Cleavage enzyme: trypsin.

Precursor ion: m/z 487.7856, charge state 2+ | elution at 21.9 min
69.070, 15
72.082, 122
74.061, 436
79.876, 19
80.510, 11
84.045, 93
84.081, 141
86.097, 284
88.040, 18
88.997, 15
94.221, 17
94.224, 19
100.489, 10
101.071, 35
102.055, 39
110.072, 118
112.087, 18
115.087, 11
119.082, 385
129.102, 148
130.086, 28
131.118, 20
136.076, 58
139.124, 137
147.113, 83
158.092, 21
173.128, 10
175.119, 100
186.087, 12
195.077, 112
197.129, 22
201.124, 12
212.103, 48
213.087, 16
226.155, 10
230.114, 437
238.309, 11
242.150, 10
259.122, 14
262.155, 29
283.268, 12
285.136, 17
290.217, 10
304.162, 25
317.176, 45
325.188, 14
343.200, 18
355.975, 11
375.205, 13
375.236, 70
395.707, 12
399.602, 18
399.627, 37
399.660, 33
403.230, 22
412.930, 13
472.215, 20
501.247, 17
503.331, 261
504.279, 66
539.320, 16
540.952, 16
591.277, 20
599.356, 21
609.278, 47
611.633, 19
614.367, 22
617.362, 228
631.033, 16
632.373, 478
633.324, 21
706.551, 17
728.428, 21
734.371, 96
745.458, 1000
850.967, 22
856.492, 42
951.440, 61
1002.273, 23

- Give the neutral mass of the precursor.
  The value is 973.557 Da, the product of (m/z − 1.00728) and 2.

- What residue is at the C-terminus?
  K, that is, lysine.

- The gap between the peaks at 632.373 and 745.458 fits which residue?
  The separation is 113.085, consistent with leucine or isoleucine (L/I) at residue mass 113.084.

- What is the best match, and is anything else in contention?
  TQLESLRK (prob. 0.99)

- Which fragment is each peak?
  74.061 a1, 84.045 imm(E-H2O), 84.081 imm(K-NH3), 86.097 imm(L/I), 101.071 imm(Q), 102.055 imm(E), 112.087 imm(R-NH3), 129.102 y1-H2O, 130.086 y1-NH3, 147.113 y1, 173.128 SL-CO internal, 201.124 SL internal, 212.103 b2-H2O, 213.087 b2-NH3, 230.114 b2, 242.150 QL internal, 325.188 b3-H2O, 343.200 b3, 503.331 y4, 614.367 y5-H2O, 632.373 y5, 728.428 y6-NH3, 745.458 y6, 856.492 y7-NH3

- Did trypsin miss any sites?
  1, located after R7.

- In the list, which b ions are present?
  b2 and b3.

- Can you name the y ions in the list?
  y1, y4, y5 and y6.

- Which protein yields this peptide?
  Putative hsp40, subfamily A, members 1,2,4 (G4V805), residues 337 to 344.